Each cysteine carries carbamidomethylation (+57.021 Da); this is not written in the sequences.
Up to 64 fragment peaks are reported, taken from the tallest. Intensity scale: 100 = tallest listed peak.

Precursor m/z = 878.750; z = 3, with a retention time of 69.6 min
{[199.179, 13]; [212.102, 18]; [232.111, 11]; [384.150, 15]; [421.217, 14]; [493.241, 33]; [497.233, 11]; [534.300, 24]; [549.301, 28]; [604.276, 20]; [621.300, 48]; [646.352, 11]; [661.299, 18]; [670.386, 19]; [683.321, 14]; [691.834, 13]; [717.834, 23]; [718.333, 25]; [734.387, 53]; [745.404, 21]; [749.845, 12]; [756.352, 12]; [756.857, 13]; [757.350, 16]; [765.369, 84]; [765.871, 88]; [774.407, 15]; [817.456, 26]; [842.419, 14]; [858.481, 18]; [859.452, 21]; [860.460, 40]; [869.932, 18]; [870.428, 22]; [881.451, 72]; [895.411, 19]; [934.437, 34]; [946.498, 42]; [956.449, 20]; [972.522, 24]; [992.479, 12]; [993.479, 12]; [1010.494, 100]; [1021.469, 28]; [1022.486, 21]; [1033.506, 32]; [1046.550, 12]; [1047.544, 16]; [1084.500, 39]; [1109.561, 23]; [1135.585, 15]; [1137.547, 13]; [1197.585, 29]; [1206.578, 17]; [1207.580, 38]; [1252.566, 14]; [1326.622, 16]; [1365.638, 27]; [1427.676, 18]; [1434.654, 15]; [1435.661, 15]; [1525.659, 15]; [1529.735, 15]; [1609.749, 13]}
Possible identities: {"IPSVHPNINYDDCVEFLQM(ox)QAK": "99%"}
Modifications: oxidation on M19 | Formula: C115H176N30O37S2 | Intensity explained: 41% | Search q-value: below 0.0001 | Source protein: N-acyl-aliphatic-L-amino acid amidohydrolase (A0A7M7R4K2) | Neutral mass: 2633.228 Da | Order not shown by the fragments: I1-H5, P6-N7, M19-K22
Assignments: PSVH internal = 421.217; y4 = 493.241; y8-NH3²⁺ = 497.233; b5 = 534.300; y5-NH3 = 604.276; y5 = 621.300; y6-CH4SO = 670.386; b12²⁺ = 683.321; y6 = 734.387; b7 = 745.404; y7-CH4SO = 817.456; b8 = 858.481; y7 = 881.451; y8-CH4SO = 946.498; b9 = 972.522; y8-H2O = 992.479; y8-H2O isotope = 993.479; y8 = 1010.494; y9 = 1109.561; b10 = 1135.585; y10-NH3 = 1252.566; b12 = 1365.638; b13 = 1525.659
Another precursor seems to contribute: LLPNGDIVCGASDGLVR/2 at m/z 878.46, with y6 = 646.352; y8 = 774.407; y9 = 934.437; y10 = 1033.506; b12 = 1197.585; y15 = 1529.735

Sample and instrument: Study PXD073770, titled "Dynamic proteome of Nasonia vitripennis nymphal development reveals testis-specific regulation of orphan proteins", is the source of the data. The analysed material came from Nasonia vitripennis. Proteolysis: trypsin. The measurements were made on Q Exactive HF.